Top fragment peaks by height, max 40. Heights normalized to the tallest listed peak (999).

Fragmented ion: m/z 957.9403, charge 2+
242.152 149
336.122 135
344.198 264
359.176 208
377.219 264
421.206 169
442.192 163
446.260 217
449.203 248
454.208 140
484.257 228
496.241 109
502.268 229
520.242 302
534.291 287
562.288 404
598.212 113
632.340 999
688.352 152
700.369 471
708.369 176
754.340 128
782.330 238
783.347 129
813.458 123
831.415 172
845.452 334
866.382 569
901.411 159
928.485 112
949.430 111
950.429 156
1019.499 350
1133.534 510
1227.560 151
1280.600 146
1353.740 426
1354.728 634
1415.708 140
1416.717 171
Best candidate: LAGYDDFNC[Propionamide]NVWDALK, near certain, 99%
Molecular formula: C86H123N21O27S | Theoretical neutral mass: 1913.8618 Da | Error: +2.2 ppm | Cleavages seen: 9 of 15 | Observed mass: 1913.866 Da
Fragment assignments:
b(3)	242.152
internal GYD	336.122
y(4)	446.260
b(5)	520.242
y(5)	632.340
a(7)	754.340
b(7)	782.330
y(7)	845.452
y(15)(2+)	901.411
precursor-17(2+)	949.430
y(8)	1019.499
y(9)	1133.534
y(10)	1280.600

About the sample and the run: Organism(s): Homo sapiens. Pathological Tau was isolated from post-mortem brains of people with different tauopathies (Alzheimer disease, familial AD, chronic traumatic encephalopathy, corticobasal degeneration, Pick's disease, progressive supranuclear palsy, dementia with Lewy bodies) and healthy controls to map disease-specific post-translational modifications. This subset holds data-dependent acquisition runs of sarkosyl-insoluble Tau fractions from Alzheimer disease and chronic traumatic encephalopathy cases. The digest was prepared with trypsin. The measurements were made on timsTOF Pro.